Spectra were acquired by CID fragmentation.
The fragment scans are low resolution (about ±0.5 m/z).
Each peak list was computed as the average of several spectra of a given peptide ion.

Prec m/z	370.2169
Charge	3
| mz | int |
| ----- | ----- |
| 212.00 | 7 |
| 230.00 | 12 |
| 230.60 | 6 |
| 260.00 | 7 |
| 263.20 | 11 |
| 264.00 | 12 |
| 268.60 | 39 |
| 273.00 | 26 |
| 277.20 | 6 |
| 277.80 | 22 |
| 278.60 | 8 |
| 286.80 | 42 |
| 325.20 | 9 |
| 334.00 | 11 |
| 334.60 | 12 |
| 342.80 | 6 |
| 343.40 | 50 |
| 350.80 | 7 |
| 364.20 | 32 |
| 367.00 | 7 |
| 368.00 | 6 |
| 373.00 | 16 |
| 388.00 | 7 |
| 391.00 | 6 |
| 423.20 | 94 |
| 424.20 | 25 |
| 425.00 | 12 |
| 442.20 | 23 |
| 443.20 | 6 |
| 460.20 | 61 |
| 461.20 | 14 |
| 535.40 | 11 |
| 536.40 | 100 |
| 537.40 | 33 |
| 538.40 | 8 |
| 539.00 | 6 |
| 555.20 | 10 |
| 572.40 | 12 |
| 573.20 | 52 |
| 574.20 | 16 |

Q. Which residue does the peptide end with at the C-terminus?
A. K = lysine.

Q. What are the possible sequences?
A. RTDSLLYLK
Reliability: firm

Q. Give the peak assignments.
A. 230.60 b4++, 268.60 y4++, 325.20 y5++, 334.60 b6-H2O++, 343.40 b6++, 364.20 precursor-H2O+++, 373.00 b3, 423.20 y3, 424.20 y3 iso1, 442.20 b4-H2O, 443.20 b4-H2O iso1, 460.20 b4, 461.20 b4 iso1, 536.40 y4, 537.40 y4 iso1, 555.20 b5-H2O, 573.20 b5, 574.20 b5 iso1